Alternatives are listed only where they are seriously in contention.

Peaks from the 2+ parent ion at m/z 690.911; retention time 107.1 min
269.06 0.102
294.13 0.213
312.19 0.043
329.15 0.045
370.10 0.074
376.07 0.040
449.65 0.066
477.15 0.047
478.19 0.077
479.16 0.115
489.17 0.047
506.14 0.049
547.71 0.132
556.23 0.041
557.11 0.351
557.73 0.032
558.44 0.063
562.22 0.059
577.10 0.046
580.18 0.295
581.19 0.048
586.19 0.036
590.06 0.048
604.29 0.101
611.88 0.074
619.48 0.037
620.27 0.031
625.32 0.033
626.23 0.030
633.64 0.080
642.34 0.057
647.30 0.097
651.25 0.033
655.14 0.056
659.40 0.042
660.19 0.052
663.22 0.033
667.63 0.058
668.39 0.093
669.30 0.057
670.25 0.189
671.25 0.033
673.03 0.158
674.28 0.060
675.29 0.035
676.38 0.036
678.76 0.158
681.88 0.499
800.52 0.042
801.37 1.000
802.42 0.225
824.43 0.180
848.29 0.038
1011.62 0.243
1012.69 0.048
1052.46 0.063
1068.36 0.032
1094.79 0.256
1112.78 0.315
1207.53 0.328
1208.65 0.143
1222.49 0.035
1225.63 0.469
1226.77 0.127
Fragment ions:
269.06: y2 +LH
370.10: y3 +T
580.18: y5 +PL
824.43: y7 +IM
1052.46: y9 +LD
329.15: b1 +[+229.1629]-V
557.11: b3 +LD
670.25: b4 +I
801.37: b5 +M
1011.62: b7 +PL
1112.78: b8 +T
1225.63: b9 +L
562.22: y5-H2O
1207.53: b9-H2O
642.34: a4
681.88: p-H2O++
581.19: y5 isotope
671.25: b4 isotope
802.42: b5 isotope
1012.69: b7 isotope
1208.65: b9-H2O isotope
1226.77: b9 isotope
Leading candidate: [+229.1629]-VLDIMPLTLH
Certainty: almost certain, 99%
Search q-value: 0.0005 | Organism: Homo sapiens | Residues whose order the peaks leave open: L2-D3, P6-L7

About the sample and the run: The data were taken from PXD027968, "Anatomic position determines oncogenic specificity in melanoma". Sample source (organism): Homo sapiens. The protease used was trypsin. Instrument: Orbitrap Fusion Lumos; fragmentation: CID. Fragment m/z values are accurate only to about 0.5.